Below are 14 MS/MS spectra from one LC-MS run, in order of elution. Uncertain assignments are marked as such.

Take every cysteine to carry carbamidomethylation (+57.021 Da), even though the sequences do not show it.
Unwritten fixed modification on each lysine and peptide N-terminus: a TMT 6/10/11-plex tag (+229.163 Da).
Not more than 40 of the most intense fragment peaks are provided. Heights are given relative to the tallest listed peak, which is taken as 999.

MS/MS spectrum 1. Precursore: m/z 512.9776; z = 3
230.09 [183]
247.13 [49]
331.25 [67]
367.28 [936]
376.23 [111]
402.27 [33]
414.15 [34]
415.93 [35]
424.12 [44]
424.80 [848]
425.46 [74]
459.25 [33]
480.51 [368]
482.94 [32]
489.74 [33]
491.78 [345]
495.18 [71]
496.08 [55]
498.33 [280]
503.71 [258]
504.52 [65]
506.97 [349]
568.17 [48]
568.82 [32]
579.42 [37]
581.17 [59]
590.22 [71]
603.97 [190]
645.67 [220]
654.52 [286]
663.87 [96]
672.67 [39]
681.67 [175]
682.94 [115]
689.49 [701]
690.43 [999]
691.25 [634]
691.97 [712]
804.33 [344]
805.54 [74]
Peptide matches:
1. TATADDKK - 85%
2. another sequence or form - 15%
Mods: only the fixed ones
Molecular formula: C58[13C]12H120N13[15N]3O21
Calculated monoisotopic mass: 1535.9128 Da
Bonds covered: 5 of 7
Annotation: b1 (331.25); y2(2+) (367.28); y1 (376.23); b2 (402.27); y3(2+) (424.80); parent-H2O(3+) (506.97); y7(2+) (603.97); b5 (689.49); b6 (804.33)

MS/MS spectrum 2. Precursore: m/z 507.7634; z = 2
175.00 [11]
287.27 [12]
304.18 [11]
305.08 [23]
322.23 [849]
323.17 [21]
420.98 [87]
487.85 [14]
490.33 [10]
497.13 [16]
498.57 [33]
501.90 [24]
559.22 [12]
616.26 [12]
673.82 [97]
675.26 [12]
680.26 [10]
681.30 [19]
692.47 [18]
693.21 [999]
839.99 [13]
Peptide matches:
1. GFGSDFR - 55%
2. another sequence or form - 45%
Annotation: y1 (175.00); y2-NH3 (305.08); y2 (322.23); parent-H2O(2+) (498.57); b5 (693.21)

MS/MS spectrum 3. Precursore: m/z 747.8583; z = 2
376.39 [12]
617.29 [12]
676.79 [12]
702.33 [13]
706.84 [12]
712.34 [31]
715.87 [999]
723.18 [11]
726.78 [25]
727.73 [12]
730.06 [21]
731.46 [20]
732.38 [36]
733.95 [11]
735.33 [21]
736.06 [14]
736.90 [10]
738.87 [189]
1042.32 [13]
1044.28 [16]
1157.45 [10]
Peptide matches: unknown

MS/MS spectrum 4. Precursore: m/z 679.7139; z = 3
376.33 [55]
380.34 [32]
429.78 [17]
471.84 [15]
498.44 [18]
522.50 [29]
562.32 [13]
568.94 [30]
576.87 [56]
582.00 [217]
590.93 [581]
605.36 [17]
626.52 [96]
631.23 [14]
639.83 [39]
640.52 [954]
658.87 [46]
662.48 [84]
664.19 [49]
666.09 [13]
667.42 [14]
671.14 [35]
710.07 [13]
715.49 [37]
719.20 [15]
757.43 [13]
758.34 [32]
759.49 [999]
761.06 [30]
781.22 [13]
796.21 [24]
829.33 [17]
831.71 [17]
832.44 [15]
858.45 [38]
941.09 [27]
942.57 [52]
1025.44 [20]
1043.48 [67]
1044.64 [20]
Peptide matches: no reliable match

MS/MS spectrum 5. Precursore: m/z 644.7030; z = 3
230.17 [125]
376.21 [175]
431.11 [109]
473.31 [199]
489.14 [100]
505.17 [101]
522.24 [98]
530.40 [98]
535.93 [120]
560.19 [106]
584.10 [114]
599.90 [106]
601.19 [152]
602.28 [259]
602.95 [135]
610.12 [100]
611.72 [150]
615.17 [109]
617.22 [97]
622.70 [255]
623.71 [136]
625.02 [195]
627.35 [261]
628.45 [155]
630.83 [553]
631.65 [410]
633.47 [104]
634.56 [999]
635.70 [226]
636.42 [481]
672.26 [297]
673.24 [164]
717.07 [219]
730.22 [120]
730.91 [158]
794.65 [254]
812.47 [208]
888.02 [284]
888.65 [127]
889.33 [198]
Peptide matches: unidentified

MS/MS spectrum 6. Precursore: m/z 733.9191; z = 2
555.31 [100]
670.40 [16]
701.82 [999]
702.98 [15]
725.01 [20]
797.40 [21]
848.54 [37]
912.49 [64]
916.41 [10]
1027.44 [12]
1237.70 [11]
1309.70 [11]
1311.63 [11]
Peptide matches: not identified

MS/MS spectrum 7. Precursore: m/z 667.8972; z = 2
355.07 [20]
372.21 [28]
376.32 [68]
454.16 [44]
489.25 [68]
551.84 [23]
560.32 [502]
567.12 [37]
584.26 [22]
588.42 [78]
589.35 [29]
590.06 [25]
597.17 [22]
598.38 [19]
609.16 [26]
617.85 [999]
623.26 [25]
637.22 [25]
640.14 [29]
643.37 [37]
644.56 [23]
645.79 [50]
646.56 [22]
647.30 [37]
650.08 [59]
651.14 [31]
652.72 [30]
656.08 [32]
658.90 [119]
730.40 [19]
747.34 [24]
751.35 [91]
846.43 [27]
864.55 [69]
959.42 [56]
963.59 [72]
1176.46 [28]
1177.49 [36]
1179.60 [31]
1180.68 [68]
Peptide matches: none found

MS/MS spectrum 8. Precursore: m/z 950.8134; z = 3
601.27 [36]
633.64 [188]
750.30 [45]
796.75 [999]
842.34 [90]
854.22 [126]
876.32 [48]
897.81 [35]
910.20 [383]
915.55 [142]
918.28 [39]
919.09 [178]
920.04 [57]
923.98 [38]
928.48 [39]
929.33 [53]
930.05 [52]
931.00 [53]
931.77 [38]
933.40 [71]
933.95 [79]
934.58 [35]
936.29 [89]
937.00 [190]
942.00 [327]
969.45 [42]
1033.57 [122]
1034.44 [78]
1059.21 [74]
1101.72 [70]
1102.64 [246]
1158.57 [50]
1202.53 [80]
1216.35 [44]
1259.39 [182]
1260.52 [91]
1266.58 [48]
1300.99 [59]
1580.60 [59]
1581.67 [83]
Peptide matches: no reliable match

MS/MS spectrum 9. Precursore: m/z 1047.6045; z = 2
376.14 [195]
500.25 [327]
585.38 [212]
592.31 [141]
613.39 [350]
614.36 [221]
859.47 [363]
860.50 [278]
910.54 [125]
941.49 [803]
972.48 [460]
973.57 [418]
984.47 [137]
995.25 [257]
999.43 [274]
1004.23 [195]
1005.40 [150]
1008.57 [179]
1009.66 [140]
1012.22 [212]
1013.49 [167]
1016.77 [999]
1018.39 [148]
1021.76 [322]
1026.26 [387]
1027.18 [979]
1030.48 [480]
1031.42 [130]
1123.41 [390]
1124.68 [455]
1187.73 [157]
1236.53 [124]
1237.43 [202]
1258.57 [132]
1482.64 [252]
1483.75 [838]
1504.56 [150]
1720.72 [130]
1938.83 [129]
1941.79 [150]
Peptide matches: no confident match

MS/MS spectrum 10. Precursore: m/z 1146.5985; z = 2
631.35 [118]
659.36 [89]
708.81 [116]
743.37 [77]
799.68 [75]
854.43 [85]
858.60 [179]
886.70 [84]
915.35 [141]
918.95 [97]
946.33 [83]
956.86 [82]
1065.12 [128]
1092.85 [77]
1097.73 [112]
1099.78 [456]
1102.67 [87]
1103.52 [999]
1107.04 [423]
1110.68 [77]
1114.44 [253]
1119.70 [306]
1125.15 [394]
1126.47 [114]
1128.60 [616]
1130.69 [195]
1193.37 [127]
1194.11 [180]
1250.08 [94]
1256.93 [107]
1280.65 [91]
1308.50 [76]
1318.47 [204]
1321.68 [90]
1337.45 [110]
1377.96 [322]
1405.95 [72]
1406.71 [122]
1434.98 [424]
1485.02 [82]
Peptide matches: no confident match

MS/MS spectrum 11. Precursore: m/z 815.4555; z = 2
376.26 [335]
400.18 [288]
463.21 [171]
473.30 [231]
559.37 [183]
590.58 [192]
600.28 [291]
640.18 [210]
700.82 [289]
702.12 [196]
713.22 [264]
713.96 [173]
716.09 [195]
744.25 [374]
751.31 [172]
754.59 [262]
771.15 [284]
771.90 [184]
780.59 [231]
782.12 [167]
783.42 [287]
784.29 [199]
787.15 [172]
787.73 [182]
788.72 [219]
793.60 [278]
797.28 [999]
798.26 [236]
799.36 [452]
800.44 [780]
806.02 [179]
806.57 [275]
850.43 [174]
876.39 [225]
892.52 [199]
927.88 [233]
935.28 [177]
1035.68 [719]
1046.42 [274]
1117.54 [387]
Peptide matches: unidentified

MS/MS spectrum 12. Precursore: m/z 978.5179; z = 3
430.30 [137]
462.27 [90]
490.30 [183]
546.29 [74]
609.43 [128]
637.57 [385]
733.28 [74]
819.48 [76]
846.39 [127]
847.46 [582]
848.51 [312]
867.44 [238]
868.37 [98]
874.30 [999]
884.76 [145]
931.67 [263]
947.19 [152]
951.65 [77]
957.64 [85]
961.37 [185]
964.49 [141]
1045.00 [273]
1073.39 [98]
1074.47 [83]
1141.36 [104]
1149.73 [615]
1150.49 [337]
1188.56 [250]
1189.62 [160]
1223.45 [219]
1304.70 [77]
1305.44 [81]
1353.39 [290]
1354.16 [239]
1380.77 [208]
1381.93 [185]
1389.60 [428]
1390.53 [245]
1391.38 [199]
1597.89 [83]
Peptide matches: unassigned

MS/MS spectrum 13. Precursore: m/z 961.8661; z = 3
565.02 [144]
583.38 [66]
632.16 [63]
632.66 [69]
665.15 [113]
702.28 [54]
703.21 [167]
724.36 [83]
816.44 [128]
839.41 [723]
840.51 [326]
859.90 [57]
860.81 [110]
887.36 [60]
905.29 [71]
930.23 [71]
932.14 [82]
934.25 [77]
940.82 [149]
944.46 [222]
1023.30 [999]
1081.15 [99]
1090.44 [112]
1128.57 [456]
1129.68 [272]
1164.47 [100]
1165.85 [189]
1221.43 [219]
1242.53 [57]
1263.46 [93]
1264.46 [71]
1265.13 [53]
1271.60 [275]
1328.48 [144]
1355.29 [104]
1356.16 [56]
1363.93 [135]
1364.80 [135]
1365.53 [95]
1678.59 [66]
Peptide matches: unidentified

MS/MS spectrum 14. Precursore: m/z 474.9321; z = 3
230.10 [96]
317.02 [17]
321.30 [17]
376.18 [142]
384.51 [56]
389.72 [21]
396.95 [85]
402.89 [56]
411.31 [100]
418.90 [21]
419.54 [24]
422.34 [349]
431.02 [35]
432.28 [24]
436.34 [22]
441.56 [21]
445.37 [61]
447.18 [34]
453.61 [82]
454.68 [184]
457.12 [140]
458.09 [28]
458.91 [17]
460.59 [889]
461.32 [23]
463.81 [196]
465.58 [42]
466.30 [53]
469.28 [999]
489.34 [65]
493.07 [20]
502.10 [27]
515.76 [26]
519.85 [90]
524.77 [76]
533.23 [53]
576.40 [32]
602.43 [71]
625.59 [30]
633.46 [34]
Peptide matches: no peptide assigned

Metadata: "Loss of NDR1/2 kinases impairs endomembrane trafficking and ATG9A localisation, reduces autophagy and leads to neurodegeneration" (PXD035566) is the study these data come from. Organism: Mus musculus. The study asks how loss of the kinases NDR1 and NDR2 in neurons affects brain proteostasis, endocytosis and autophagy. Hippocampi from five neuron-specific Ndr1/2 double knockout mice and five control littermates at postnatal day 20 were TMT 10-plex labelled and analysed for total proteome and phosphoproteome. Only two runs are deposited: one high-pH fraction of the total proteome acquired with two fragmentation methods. Sample conditions: strain: C57BL/6J background; material: hippocampus; time: postnatal day 20; extract: total proteome (phospho-enrichment flow-through), high-pH reversed-phase fraction; tmt mix: 5 control and 5 Ndr1/2 double knockout hippocampi; fraction: high-pH fraction 4. For digestion, trypsin was used. MS2 spectra: CID, acquired on Orbitrap Eclipse. Fragment m/z values are accurate only to about 0.5.